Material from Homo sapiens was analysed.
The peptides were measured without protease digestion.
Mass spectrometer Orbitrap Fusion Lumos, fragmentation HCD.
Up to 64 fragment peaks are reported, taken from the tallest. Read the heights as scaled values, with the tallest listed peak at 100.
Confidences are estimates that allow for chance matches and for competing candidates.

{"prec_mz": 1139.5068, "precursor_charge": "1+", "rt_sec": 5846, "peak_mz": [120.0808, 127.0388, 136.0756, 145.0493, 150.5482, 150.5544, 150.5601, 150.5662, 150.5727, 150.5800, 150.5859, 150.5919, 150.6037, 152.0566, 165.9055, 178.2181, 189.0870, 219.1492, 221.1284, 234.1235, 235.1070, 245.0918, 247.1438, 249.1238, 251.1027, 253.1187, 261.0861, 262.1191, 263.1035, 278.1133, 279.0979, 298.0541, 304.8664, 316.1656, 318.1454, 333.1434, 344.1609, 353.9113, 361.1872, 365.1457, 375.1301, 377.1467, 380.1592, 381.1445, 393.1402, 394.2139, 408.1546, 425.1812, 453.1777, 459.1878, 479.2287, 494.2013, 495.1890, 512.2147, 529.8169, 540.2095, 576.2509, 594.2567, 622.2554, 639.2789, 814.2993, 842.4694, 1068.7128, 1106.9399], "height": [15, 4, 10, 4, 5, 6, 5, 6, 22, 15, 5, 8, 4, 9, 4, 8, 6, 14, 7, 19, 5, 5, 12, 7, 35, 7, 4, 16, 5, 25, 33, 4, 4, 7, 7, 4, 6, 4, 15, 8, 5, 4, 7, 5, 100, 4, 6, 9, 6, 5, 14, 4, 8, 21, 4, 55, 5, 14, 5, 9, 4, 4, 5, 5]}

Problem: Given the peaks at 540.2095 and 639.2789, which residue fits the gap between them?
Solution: The gap equals 99.0694 and corresponds to valine (V), which has a residue mass of 99.0684.

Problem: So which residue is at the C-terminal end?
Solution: Phenylalanine (F)

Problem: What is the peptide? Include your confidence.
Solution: DYNFVFTSF, high, 99%

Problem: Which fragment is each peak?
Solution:
120.0808	immonium F
136.0756	immonium Y
235.1070	y2-H2O
251.1027	a2
253.1187	y2
279.0979	b2
361.1872	int NFV
365.1457	a3
393.1402	b3
394.2139	int FVF
425.1812	int YNF
512.2147	a4
540.2095	b4
622.2554	b5-NH3
639.2789	b5

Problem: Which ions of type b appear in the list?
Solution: b2, b3, b4 and b5.

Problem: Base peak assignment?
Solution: The ion b3 gives the peak at m/z 393.1402; it corresponds to the first 3 residues (DYN), charge 1+.

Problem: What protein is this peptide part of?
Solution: S-adenosylmethionine decarboxylase proenzyme (AMD1, P17707), residues 317 to 325.

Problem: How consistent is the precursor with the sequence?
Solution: m/z (calc) = 1139.5044; error = +2.1 ppm.